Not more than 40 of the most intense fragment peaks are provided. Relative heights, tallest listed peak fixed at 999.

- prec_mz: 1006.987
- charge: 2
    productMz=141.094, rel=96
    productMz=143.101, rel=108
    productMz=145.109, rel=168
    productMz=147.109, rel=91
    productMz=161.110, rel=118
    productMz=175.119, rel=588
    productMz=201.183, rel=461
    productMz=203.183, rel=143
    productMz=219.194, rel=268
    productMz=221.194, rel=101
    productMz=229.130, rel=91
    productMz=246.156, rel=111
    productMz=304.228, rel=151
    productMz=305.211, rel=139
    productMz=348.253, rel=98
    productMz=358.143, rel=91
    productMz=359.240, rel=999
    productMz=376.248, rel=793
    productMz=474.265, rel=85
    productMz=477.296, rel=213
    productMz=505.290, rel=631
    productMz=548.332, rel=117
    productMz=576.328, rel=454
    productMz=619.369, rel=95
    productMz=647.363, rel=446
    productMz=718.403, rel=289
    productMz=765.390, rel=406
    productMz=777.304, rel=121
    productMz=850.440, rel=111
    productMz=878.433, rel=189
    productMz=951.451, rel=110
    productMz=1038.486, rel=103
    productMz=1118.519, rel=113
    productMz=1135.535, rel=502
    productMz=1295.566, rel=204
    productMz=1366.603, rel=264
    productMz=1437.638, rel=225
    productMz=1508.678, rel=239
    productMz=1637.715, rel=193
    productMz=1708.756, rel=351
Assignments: {"y_1": 175.119, "y_2-NH3": 229.130, "y_2": 246.156, "intact tag": 305.211, "a_1": 348.253, "y_3": 359.240, "b_1": 376.248, "y_4": 474.265, "a_2": 477.296, "b_2": 505.290, "a_3": 548.332, "b_3": 576.328, "a_4": 619.369, "b_4": 647.363, "b_5": 718.403, "y_7": 765.390, "a_6": 850.440, "b_6": 878.433, "y_9": 951.451, "y_10": 1038.486, "y_11-NH3": 1118.519, "y_11": 1135.535, "y_12": 1295.566, "y_13": 1366.603, "y_14": 1437.638, "y_15": 1508.678, "y_16": 1637.715}
Proposed peptides:
1) [iTRAQ8plex]-AEAAAC[Carbamidomethyl]PSGEGFSDLAR (prob. 99%)
Calculated monoisotopic mass: 2011.9576 Da
Share of listed intensity explained: 77%
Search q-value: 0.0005
Protein match: Cell surface protein (PHATRDRAFT_52498, B7G9B2)
Residues: 89-105

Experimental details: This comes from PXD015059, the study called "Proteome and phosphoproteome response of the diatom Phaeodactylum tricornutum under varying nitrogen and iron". The sample comes from Phaeodactylum tricornutum. The sample: material: cells. Proteolysis: trypsin. The measurements were made on LTQ Orbitrap Velos.